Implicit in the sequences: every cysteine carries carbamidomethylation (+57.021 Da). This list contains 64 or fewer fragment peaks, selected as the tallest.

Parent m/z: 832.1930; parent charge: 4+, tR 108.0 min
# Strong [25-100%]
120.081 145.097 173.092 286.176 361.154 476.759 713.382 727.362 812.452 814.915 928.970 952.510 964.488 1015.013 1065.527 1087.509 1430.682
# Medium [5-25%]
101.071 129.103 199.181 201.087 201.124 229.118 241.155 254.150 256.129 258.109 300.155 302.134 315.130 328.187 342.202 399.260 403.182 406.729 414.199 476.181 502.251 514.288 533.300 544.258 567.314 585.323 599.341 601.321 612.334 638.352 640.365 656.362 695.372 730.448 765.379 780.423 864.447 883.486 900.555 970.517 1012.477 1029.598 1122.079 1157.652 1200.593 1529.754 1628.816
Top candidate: TALLDAAGVASLLTTAEVVVTEIPKEEKDPGMG (0.99)
Mass error: +1.6 ppm; Share of listed intensity explained: 78%; Backbone bonds with an ion: 23 of 32; Source protein: 60 kDa heat shock protein, mitochondrial (HSPD1, P10809); Position in protein: 527-559; Taxon: Homo sapiens; Observed mass: 3324.743 Da; Order not fixed by the main ion series: T1-A2, T21-E22, P24-K28, P30-G33
Fragment assignments: [(145.097, "a2"), (173.092, "b2"), (201.087, "internal AE"), (201.124, "internal SL"), (229.118, "internal LD"), (258.109, "internal DAA"), (286.176, "b3"), (300.155, "internal LDA"), (302.134, "internal TAE"), (315.130, "internal DAAG"), (328.187, "internal EVV"), (342.202, "internal LLD"), (361.154, "y4"), (399.260, "b4"), (403.182, "internal TTAE"), (476.181, "y5"), (514.288, "b5"), (544.258, "y10++"), (567.314, "b6-H2O"), (585.323, "b6"), (612.334, "internal PKEEK"), (638.352, "b7-H2O"), (656.362, "b7"), (695.372, "b8-H2O"), (713.382, "b8"), (727.362, "internal PKEEKD"), (765.379, "y14++"), (812.452, "b9"), (814.915, "y15++"), (864.447, "y16++"), (883.486, "b10"), (928.970, "y17++"), (952.510, "b11-H2O"), (964.488, "y18++"), (970.517, "b11"), (1015.013, "y19++"), (1065.527, "y20++"), (1087.509, "y10"), (1122.079, "y21++"), (1200.593, "y11"), (1430.682, "y13"), (1529.754, "y14"), (1628.816, "y15")]

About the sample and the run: Source species: Homo sapiens. The sample: material: kidney tissue; method: LC-MS/MS, Q Exactive HF. Method used for fragmentation: HCD.